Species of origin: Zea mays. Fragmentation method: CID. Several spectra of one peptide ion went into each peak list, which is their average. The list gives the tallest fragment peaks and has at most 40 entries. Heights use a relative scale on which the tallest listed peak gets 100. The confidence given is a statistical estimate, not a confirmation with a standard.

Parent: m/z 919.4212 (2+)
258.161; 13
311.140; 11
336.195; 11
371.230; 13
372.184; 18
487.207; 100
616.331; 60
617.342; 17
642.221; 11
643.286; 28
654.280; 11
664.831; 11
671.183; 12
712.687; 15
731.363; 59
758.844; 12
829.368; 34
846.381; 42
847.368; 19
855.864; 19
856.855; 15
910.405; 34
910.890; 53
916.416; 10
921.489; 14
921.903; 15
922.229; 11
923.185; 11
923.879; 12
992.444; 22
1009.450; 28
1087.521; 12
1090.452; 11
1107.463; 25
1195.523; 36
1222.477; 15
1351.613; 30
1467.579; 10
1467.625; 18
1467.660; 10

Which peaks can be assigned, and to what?
371.230  y3
616.331  y6
731.363  y7
846.381  y8
1009.450  y9
1195.523  y10
1351.613  y12
372.184  b3
487.207  b4
643.286  b6
829.368  b7
992.444  b8
1107.463  b9
1222.477  b10
1467.579  b13
1090.452  b9-NH3
910.405  precursor-H2O++
910.890  precursor-NH3++
617.342  y6 isotope

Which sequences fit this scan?
* KQDN[+0.9840]GVWYDDSSAPVR	0.98